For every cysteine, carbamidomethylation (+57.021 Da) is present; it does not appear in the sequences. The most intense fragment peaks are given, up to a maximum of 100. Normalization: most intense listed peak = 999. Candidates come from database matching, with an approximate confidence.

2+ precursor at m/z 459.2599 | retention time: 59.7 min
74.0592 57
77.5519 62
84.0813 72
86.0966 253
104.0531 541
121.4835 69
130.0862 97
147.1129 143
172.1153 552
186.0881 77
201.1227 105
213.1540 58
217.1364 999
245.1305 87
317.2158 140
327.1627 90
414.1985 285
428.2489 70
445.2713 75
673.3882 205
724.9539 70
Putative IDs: {"MIDIQGIK": 0.99}
Precursor error: +0.1 ppm
Explained intensity: 74%
Cleavages seen: 4 of 7
Protein: 3-hydroxyacyl-[acyl-carrier-protein] dehydratase FabZ (fabZ, Q04M51)
Taxon: Streptococcus pneumoniae
Peaks accounted for: y1 +K 147.1129; y3 +GI 317.2158; y4 +Q 445.2713; y6 +DI 673.3882; b2 +MI 245.1305; y1-NH3 130.0862; y4-NH3 428.2489; a2 217.1364; int QG 186.0881; int DIQG 414.1985; imm(K-NH3) 84.0813; imm(L/I) 86.0966; imm(M) 104.0531

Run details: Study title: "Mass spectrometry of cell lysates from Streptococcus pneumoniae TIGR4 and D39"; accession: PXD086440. Species in the dataset: Streptococcus pneumoniae TIGR4 and Streptococcus pneumoniae D39. Cell lysates of Streptococcus pneumoniae strains TIGR4, a TIGR4 prp deletion mutant and D39 were fractionated by size-exclusion chromatography to identify an unknown protease. Protein bands from SDS-PAGE of the collected fractions were excised and identified by LC-MS/MS. Protein cleavage by trypsin. Source instrument: Q Exactive HF.